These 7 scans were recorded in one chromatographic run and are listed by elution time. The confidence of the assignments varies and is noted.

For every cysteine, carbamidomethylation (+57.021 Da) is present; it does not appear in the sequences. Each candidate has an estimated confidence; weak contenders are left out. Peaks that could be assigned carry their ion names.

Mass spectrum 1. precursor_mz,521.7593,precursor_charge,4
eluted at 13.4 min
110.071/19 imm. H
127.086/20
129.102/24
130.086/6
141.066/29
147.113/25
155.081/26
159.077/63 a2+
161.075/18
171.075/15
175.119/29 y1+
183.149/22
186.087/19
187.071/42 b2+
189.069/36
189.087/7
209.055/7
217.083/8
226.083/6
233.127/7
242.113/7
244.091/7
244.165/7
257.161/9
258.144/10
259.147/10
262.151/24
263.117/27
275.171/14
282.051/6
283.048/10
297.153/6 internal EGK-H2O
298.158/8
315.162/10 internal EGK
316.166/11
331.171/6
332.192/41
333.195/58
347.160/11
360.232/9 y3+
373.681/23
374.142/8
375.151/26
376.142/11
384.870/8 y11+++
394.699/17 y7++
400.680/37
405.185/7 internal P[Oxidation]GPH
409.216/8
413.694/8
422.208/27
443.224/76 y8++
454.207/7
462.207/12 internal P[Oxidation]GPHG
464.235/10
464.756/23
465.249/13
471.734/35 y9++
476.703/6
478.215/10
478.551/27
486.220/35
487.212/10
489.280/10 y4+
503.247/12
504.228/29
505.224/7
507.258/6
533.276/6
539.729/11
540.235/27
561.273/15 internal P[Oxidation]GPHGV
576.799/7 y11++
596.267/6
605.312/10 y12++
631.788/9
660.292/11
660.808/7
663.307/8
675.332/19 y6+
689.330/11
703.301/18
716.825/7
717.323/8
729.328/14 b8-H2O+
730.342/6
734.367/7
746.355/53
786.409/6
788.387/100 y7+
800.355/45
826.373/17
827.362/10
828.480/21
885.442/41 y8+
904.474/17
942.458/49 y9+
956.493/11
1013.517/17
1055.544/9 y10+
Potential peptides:
#1 GEP[Oxidation]GPHGVQGPIGPP[Oxidation]GEEGKR | 0.70

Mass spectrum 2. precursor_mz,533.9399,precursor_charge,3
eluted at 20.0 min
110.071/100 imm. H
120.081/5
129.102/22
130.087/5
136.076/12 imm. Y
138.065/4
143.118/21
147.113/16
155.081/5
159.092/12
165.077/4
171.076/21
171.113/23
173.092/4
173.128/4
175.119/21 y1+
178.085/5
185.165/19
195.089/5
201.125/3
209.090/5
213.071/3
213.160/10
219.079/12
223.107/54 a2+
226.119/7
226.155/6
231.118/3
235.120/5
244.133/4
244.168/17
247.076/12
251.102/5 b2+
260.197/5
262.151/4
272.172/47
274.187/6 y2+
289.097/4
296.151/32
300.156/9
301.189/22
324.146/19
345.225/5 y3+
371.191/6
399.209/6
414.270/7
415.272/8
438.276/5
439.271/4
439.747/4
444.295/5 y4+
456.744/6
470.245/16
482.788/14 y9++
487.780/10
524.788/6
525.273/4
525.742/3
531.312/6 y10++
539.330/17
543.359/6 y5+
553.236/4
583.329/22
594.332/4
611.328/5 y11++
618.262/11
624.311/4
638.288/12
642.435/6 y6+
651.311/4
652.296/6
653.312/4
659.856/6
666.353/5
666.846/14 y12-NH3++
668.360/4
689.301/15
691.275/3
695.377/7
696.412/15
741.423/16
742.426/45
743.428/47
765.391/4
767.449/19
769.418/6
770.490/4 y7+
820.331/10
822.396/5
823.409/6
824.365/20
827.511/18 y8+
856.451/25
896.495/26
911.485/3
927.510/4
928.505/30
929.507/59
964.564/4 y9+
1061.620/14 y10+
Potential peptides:
#1 SYQCPHGQVVVAVR | 0.99
Precursor error: -0.5 ppm; Source protein: Dermatopontin (DPT, P19427); Protein's organism: Bos taurus

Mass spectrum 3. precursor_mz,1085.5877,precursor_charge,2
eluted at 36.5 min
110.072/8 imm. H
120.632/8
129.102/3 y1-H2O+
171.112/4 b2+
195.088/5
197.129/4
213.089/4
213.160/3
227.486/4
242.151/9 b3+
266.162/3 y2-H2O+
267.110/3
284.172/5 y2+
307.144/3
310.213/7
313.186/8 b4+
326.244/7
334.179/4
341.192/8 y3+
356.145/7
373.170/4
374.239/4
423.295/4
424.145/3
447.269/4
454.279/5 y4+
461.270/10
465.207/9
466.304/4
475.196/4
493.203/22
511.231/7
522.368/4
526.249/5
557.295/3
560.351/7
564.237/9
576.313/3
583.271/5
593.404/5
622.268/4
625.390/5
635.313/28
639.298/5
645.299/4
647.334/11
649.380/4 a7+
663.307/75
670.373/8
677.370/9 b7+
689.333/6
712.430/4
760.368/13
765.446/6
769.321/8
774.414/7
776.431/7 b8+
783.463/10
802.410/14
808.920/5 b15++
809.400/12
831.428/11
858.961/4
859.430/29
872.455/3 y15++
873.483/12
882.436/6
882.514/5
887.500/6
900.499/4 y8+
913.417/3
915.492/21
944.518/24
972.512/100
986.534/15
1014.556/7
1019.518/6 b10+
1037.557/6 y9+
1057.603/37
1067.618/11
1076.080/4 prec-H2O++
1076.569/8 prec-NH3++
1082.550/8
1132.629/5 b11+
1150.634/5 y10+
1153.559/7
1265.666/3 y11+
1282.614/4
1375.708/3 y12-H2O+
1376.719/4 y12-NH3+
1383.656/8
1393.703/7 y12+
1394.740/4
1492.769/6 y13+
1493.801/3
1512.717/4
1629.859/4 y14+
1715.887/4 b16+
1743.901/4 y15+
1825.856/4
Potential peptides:
#1 AVAAINHVQDIHFEAVIGHK at M+1 | 0.99
Source protein: 17beta-estradiol 17-dehydrogenase (HSD17B13, Q29RS1); Protein's organism: Bos taurus

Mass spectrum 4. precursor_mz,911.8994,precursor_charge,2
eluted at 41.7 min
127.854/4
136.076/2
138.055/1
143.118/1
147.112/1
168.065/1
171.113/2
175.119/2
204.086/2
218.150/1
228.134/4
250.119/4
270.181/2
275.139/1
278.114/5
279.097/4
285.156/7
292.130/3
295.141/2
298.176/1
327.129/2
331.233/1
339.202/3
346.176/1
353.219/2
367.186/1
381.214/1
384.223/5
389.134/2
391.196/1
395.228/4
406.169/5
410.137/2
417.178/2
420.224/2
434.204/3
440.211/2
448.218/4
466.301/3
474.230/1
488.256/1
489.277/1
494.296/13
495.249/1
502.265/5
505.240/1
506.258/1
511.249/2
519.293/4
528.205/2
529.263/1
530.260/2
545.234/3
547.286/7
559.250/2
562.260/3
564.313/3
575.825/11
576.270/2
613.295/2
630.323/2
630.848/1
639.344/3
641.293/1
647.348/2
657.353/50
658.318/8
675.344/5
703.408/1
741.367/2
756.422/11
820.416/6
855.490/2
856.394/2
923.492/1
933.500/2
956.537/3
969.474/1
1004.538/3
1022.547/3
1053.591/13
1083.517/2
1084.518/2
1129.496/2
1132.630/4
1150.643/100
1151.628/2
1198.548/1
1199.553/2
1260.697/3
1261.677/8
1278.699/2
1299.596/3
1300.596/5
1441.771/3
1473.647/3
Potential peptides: not identified

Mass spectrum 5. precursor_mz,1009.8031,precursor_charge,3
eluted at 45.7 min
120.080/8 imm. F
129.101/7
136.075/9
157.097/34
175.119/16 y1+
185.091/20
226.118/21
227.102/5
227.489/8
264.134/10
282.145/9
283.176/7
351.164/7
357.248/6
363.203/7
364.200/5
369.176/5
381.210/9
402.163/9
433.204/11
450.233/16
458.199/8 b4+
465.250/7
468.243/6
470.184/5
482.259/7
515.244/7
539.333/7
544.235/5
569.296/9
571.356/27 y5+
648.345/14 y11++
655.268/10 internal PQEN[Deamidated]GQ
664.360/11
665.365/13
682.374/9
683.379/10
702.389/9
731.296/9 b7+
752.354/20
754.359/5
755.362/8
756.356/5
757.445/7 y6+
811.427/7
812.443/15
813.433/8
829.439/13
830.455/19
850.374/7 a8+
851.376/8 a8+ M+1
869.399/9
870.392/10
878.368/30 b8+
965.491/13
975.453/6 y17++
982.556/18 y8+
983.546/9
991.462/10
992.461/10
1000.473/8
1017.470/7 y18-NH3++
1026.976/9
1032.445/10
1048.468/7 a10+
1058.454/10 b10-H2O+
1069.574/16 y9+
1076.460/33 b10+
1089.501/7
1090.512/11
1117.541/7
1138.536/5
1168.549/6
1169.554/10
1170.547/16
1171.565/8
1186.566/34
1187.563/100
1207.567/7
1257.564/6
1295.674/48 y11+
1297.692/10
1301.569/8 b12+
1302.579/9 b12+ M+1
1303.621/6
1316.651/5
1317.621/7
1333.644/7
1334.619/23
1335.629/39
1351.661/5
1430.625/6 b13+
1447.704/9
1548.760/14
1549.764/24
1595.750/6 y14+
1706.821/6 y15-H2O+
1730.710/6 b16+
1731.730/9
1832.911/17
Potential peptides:
#1 RADDEGSFPTPQEN[Deamidated]GQPESPQWPSLVR at M+2 | 0.80
#2 RADDEGSFPTPQENGQ[Deamidated]PESPQWPSLVR at M+2 | 0.05
Source protein: Family with sequence similarity 83 member H (FAM83H, A0A3Q1M4P9); Protein's organism: Bos taurus

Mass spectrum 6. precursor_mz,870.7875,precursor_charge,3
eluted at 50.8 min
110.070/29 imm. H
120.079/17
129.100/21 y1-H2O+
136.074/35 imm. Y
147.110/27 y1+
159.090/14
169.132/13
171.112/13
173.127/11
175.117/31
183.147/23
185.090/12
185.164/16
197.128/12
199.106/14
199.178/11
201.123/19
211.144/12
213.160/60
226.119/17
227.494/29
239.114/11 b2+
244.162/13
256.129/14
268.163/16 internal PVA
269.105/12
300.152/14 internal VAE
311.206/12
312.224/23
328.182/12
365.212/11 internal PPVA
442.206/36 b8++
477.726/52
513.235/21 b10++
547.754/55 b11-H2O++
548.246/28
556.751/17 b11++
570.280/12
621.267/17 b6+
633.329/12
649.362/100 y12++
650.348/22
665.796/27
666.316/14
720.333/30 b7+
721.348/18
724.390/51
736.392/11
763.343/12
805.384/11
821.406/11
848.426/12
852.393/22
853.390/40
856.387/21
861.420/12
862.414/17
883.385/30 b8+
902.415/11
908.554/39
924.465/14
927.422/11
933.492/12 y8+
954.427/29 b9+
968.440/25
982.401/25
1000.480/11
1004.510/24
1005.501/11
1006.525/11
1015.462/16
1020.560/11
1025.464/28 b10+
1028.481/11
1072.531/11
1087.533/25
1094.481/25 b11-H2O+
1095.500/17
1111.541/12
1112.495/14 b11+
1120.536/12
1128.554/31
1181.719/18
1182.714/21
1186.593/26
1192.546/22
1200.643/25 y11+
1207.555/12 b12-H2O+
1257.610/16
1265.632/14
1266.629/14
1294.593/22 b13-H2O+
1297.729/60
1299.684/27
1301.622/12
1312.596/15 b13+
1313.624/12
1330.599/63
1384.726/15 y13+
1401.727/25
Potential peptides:
#1 THSHSAVYAASLSPPVAEQIITAMK at M+1 | 0.99
Source protein: serine C-palmitoyltransferase (SPTLC2, A5PKM3); Protein's organism: Bos taurus

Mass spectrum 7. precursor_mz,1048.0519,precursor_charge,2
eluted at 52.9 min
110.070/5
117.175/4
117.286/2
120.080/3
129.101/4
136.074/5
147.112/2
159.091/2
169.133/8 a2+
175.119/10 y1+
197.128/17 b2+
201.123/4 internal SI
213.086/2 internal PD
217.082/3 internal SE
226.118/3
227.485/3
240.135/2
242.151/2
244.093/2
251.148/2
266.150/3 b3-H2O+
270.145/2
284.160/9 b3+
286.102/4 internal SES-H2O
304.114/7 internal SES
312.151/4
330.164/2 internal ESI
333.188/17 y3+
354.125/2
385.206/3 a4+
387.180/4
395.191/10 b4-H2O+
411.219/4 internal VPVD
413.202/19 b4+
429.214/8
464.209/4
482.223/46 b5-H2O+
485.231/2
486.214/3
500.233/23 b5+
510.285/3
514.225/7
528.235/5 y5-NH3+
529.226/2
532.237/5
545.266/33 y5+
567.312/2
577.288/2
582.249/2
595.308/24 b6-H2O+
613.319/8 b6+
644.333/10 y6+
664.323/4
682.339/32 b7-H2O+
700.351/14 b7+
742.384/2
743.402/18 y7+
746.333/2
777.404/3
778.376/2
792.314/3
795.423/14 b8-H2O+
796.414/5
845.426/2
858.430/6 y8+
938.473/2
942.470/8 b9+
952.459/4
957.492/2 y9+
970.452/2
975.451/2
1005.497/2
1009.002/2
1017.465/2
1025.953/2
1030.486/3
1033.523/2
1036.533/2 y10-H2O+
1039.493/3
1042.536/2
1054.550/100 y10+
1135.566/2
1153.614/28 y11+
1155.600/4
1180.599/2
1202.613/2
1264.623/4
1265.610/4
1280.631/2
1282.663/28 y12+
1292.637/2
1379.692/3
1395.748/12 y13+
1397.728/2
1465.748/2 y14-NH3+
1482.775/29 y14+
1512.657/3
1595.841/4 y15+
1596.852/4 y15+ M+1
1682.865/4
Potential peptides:
#1 [Delta:H(2)C(2)]-VASESISLEVPVDVVPDSAR | 0.90
Precursor error: +2.3 ppm; Source protein: Alpha-2-macroglobulin like 1 (A2ML1, F1MB32); Protein's organism: Bos taurus

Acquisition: The biological source of the sample is Bos taurus. Sample conditions: strain: Holstein; material: rumen epithelium. The protease here was trypsin. The spectra come from Q Exactive HF, and fragmentation was by HCD.